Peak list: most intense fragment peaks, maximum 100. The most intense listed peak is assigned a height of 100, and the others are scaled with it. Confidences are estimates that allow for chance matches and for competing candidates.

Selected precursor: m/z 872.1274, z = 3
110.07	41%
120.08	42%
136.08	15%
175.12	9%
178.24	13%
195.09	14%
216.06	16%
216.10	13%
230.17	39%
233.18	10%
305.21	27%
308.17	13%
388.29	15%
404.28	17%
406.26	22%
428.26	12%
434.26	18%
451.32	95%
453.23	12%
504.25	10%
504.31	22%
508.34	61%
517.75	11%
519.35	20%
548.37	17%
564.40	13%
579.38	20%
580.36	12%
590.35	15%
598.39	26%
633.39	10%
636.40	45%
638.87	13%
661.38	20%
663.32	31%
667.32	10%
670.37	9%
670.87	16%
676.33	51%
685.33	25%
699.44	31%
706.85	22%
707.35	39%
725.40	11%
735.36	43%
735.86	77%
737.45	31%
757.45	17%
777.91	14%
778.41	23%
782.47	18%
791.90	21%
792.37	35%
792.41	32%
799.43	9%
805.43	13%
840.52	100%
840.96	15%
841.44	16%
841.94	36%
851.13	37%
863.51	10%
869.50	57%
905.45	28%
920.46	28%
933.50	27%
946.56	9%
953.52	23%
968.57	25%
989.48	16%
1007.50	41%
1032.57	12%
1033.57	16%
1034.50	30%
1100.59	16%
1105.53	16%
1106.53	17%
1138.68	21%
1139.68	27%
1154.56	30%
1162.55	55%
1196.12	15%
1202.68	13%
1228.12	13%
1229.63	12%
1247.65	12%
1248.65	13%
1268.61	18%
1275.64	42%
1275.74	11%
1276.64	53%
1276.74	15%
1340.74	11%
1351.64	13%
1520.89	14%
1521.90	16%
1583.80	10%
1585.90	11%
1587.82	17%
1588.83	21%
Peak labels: 451.32 -> y1+, 869.50 -> y5-CH4SO+, 1162.55 -> b8+, 1276.64 -> b9+ isotope, 735.36 -> b11++, 1275.64 -> b9+, 120.08 -> immonium F, 110.07 -> immonium H, 792.37 -> b4+, 792.41 -> b12++ isotope, 699.44 -> y3+, 663.32 -> b3+, 1034.50 -> b6+, 905.45 -> b5+, 305.21 -> intact tag, 933.50 -> y5+, 1139.68 -> y8-CH4SO+ isotope, 598.39 -> y2+, 968.57 -> y6-CH4SO+, 406.26 -> a1+, 706.85 -> b10++, 1138.68 -> y8-CH4SO+, 791.90 -> b12++, 782.47 -> y4-CH4SO+, 434.26 -> b1+, 1106.53 -> b7+ isotope, 841.44 -> b13++, 1105.53 -> b7+, 1276.74 -> y9-CH4SO+ isotope, 1248.65 -> a9+ isotope, 1202.68 -> y8+, 308.17 -> int. GIH, 1032.57 -> y6+, 1247.65 -> a9+, 1275.74 -> y9-CH4SO+, 670.37 -> y9++
Proposed peptide: [TMTpro]-ENDEIEAGIHGLVSM[Oxidation]TFK[TMTpro]
Posterior probability: 0.99
Lower-ranked matches: none close
Modifications: a TMTpro tag on the N-terminus, oxidation on M15 and a TMTpro tag on K18
Calculated mass: 2613.3605 Da
Mass error: -0.1 ppm
Matched intensity: 43%
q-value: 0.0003
Precursor neutral mass: 2613.360 Da
Residues whose order the peaks leave open: N2-D3, S14-M15

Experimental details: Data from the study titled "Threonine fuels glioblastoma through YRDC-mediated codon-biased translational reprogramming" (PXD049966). The sample derives from Homo sapiens. Cell pellets lysed in NP-40 buffer with protease and phosphatase inhibitors; 50 µg protein trypsin-digested, TMTpro labelled, fractionated, and analysed on an Orbitrap Fusion Lumos with MS2 acquisition. The protease here was trypsin. Spectra were acquired by HCD fragmentation; the instrument was Orbitrap Fusion Lumos.